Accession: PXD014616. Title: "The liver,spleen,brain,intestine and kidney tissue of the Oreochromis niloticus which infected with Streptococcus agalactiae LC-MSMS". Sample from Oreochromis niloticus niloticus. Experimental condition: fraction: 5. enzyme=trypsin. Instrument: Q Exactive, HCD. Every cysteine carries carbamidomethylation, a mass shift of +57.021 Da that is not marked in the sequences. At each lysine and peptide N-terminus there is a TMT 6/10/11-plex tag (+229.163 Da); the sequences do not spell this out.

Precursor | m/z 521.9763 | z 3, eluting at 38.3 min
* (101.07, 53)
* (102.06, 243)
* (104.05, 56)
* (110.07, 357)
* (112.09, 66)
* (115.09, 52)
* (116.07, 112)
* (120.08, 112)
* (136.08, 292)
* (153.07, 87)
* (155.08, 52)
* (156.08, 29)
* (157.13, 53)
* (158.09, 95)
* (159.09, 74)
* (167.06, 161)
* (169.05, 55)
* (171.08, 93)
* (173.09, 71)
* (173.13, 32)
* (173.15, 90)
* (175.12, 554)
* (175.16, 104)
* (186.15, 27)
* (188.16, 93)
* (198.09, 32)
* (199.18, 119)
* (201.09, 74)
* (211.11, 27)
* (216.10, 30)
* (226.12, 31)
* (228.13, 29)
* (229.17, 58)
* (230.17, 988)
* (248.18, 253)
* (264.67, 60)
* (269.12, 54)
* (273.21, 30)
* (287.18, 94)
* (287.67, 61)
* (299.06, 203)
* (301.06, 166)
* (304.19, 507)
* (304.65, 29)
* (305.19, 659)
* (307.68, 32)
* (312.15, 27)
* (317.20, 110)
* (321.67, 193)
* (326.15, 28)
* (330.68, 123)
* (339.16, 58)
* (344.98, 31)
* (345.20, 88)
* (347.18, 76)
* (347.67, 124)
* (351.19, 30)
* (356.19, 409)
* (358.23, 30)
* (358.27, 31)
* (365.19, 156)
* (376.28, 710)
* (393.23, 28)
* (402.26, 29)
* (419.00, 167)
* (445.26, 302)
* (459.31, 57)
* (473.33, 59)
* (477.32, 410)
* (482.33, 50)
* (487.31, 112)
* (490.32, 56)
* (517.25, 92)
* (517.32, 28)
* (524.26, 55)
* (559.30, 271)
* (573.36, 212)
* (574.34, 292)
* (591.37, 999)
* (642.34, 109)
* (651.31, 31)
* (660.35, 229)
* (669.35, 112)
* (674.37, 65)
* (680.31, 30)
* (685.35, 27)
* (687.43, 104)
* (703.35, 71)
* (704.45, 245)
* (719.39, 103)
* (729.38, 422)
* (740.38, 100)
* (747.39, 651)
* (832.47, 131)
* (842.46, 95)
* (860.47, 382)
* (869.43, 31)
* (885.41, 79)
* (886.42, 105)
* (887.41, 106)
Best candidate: SQNTSLLNTK (prob. 0.70); alternatively SQNTSLINTK (prob. 0.25)
Leucine and isoleucine cannot be told apart here.
Neutral mass: 1562.907 Da
Interpreted peaks for the leading candidate:
376.28	y1
477.32	y2
591.37	y3
704.45	y4
317.20	b1
445.26	b2
559.30	b3
660.35	b4
747.39	b5
860.47	b6
358.27	y1-H2O
459.31	y2-H2O
573.36	y3-H2O
574.34	y3-NH3
287.18	y3-H2O++
287.67	y3-NH3++
687.43	y4-NH3
642.34	b4-H2O
729.38	b5-H2O
842.46	b6-H2O
719.39	a5
832.47	a6
101.07	immonium Q
230.17	whole tag